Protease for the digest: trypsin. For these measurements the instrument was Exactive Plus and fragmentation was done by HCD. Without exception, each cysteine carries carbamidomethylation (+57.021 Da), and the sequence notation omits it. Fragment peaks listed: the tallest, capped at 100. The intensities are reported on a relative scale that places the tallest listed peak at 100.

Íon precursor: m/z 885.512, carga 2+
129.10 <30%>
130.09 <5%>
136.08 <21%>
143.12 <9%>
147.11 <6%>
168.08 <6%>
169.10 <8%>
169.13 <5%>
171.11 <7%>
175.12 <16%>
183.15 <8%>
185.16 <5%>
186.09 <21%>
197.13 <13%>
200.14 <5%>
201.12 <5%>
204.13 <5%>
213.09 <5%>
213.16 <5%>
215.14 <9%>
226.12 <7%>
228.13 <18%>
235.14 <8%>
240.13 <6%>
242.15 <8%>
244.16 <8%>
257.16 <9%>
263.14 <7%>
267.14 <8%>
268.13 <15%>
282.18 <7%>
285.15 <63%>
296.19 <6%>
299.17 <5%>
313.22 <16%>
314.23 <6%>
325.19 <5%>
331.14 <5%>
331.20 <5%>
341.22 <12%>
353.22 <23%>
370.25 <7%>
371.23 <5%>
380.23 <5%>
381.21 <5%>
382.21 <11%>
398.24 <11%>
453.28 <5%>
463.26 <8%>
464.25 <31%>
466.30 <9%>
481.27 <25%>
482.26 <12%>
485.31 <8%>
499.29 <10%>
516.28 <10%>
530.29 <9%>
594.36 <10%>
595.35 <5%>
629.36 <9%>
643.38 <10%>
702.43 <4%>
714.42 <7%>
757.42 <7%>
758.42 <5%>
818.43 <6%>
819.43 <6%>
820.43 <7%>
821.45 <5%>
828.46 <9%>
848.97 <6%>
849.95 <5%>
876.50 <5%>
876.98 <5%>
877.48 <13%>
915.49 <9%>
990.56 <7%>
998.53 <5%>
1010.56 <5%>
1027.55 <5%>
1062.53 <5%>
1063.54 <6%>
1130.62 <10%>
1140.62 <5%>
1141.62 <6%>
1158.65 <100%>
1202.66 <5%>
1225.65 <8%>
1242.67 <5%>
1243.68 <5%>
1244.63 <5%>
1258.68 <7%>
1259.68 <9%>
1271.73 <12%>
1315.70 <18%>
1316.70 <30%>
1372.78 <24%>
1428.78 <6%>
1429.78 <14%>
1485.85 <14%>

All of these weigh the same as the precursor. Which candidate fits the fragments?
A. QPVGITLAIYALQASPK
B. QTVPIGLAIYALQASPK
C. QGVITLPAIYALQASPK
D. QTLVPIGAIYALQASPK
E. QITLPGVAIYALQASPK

C, i.e. QGVITLPAIYALQASPK. Totals of matched b and y ions: 11 for A, 8 for B, 16 for C, 8 for D and 9 for E.

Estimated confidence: very strong
What each peak is: 1158.65 (y11), 285.15 (b3), 129.10 (y1-18), 481.27 (b5-18), 1372.78 (y13), 136.08 (Y immonium), 186.09 (b2), 268.13 (b3-17), 1485.85 (y14), 197.13 (int. IT-18), 877.48 (y8), 482.26 (b5-17), 1271.73 (y12), 398.24 (b4), 516.28 (int. PAIYA), 594.36 (b6-18), 499.29 (b5), 643.38 (y6), 215.14 (int. IT), 629.36 (int. PAIYAL), 530.29 (y5), 257.16 (a3), 244.16 (y2), 242.15 (int. LQ), 267.14 (b3-18), 169.10 (int. PA), 282.18 (int. LPA), 370.25 (a4), 990.56 (y9), 714.42 (y7), 168.08 (b2-18), 147.11 (y1), 1141.62 (y11-17), 331.20 (y3), 130.09 (y1-17), 371.23 (int. GVIT), 213.16 (int. VI), 380.23 (b4-18), 185.16 (int. VI-28), 381.21 (b4-17), 876.50 (prec-18(2+))